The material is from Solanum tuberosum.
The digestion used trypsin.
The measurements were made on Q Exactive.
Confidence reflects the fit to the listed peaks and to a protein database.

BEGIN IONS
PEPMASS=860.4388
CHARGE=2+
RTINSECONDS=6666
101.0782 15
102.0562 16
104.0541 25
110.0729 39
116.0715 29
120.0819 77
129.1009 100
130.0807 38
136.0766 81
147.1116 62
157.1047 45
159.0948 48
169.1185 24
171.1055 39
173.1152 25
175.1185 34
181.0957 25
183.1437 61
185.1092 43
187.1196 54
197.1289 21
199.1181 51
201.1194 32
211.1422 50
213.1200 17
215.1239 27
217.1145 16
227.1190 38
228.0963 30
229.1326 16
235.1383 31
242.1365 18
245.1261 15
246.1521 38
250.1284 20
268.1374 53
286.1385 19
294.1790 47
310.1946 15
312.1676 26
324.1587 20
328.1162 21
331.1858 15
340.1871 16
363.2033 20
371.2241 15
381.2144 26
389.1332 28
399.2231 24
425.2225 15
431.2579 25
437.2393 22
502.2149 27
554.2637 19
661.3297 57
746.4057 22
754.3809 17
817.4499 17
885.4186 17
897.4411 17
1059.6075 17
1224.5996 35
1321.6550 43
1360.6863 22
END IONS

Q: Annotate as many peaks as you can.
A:
147.1116: y1
294.1790: y2
425.2225: y3
554.2637: y4
754.3809: y6
885.4186: y7
1224.5996: y10
1321.6550: y11
661.3297: y11^2+
211.1422: b2
399.2231: b4
129.1009: y1-H2O
381.2144: b4-H2O
817.4499: b8-H2O
286.1385: int PTS
340.1871: int PEI
437.2393: int PPEI
102.0562: E immonium
104.0541: M immonium
120.0819: F immonium

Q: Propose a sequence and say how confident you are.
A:
#1 LPTSPPEIMTVEMFK - 0.99

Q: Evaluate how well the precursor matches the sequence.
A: The calculated m/z is 860.4384, so the error is +0.4 ppm.

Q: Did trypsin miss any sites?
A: Zero.